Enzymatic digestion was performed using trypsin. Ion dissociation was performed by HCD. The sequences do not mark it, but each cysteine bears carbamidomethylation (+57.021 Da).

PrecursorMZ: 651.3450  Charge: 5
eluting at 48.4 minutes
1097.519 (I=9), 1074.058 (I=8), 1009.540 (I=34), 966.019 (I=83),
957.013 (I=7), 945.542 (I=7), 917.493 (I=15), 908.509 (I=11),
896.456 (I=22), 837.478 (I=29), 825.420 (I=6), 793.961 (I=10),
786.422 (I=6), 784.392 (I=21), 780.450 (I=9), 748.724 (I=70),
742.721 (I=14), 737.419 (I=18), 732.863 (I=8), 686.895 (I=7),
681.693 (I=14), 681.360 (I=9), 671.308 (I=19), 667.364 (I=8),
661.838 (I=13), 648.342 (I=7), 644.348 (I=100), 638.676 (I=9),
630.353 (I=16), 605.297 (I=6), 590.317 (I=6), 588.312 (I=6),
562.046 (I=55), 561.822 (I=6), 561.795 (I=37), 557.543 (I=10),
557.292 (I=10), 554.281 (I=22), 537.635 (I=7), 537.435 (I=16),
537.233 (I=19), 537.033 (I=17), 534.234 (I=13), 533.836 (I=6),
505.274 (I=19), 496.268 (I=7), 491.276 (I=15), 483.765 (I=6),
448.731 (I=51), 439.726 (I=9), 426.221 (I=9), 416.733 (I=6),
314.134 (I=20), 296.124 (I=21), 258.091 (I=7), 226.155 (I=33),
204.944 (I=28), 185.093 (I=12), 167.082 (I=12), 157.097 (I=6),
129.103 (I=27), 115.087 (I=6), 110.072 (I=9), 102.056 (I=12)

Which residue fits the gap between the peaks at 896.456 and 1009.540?
Subtraction gives 113.084, which matches the residue mass of leucine or isoleucine (L/I) (113.084).

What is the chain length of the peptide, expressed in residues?
28 residues long.

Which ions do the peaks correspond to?
426.221 -> y3 +HNR, 554.281 -> y4 +Q, 667.364 -> y5 +I, 780.450 -> y6 +L, 908.509 -> y7 +Q, 561.822 -> y9++ +TI, 630.353 -> y10++ +H, 686.895 -> y11++ +I, 737.419 -> y12++ +T, 793.961 -> y13++ +L, 837.478 -> y14++ +S, 917.493 -> y15++ +C, 966.019 -> y16++ +P, 644.348 -> y16+++, 1074.058 -> y18++ +SE, 748.724 -> y19+++ +P, 786.422 -> y20+++ +I, 226.155 -> b2 +PK, 896.456 -> b8, 448.731 -> b8++, 1009.540 -> b9 +I, 505.274 -> b9++, 661.838 -> b12++ +PSE, 957.013 -> y16-H2O++, 439.726 -> b8-H2O++, 945.542 -> b9-CH4SO, 496.268 -> b9-H2O++, 588.312 -> b11-H2O++, 157.097 -> internal PS-CO, 167.082 -> internal PS-H2O, 185.093 -> internal PS, 258.091 -> internal PC, 296.124 -> internal PSE-H2O, 314.134 -> internal PSE, 671.308 -> internal PPTM(ox)LD, 102.056 -> imm. E, 110.072 -> imm. H

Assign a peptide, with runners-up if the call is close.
{"PKPPTM(ox)LDIPSEPCSLTIHTIQLIQHNR": "99%"}

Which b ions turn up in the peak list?
b2, b8, b9 and b12.

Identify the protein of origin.
STAGA complex 65 subunit gamma (SUPT7L, O94864), residues 47 to 74.

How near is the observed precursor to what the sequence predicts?
theoretical_mz=651.3432; error=+2.8 ppm.